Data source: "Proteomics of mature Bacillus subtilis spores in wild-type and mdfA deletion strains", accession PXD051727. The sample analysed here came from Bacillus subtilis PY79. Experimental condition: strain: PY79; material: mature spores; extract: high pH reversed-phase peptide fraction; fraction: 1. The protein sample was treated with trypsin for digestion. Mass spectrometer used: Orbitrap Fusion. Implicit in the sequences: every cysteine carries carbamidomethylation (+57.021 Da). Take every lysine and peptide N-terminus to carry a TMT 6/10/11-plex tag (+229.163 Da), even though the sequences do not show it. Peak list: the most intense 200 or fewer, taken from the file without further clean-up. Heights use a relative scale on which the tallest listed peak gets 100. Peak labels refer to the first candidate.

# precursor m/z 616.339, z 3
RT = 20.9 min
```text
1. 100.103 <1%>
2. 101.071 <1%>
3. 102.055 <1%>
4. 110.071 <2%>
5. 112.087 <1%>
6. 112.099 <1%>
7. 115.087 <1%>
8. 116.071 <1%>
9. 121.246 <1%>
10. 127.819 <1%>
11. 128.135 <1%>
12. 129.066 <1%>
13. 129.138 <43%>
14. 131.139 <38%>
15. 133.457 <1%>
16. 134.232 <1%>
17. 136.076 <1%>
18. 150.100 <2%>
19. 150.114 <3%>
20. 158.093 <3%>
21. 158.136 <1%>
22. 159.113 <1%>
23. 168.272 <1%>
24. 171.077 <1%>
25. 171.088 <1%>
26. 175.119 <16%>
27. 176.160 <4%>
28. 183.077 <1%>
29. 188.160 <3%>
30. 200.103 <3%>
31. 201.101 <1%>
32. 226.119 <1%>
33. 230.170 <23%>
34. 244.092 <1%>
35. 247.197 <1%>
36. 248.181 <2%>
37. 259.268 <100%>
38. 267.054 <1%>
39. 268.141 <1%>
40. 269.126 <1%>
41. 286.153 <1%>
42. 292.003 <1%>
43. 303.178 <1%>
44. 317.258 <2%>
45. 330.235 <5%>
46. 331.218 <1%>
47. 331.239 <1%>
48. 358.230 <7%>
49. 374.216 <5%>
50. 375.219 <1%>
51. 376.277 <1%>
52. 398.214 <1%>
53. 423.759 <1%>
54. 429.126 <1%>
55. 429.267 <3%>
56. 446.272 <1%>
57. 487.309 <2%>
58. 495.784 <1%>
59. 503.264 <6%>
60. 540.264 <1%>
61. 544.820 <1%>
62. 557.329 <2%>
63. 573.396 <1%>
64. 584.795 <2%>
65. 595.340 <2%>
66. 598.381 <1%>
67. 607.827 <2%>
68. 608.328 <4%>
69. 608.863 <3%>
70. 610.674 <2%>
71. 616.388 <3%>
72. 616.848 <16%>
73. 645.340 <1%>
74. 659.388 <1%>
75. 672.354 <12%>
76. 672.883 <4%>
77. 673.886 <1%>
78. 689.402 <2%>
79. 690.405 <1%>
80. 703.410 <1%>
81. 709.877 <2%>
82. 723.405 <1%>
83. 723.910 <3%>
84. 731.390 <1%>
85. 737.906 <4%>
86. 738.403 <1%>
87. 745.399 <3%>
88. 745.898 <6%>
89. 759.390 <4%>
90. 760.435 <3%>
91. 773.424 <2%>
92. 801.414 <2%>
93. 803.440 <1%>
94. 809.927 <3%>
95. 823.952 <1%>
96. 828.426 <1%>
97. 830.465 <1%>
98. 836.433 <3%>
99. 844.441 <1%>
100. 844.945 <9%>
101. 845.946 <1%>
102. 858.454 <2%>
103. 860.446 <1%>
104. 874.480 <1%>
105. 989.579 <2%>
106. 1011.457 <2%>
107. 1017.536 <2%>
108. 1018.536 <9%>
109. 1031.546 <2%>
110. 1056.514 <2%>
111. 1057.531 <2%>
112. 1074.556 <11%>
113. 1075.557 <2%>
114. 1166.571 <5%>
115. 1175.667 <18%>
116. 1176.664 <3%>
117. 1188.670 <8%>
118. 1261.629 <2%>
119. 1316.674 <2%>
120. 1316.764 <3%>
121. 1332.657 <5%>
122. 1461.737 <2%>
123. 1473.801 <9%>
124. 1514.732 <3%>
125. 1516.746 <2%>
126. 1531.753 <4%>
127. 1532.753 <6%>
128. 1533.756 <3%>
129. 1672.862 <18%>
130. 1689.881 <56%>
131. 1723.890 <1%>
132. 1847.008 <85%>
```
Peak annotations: 175.119 is y1 | 303.178 is y2 | 374.216 is y3 | 503.264 is y4 | 989.579 is y6 | 544.820 is y7^2 | 1175.667 is y8 | 709.877 is y10^2 | 745.399 is y11^2 | 358.230 is b1 | 429.267 is b2 | 557.329 is b3 | 672.354 is b4 | 759.390 is b5 | 858.454 is b6 | 672.883 is b8^2 | 1473.801 is b9 | 158.093 is y1-NH3 | 286.153 is y2-NH3 | 828.426 is b11-NH3^2 | 330.235 is a1 | 731.390 is a5 | 830.465 is a6 | 610.674 is prec-NH3^3 | 1847.008 is prec | 101.071 is imm. Q | 102.055 is imm. E | 112.087 is imm. R-NH3 | 230.170 is tag ion | 128.135 is reporter | 129.138 is reporter | 131.139 is reporter | 331.239 is a1 M+1 | 375.219 is y3 M+1 | 1176.664 is y8 M+1
Rank 1: QAQDSVKEEAQR - 99%
Calculated mass: 1845.9950 Da | Share of listed intensity explained: 44% | Bonds covered: 10 of 11 | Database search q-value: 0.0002 | Source protein: Small ribosomal subunit protein uS2 (rpsB, P21464) | Residues: 75-86 | Species: Bacillus subtilis | Measured neutral mass: 1845.995 Da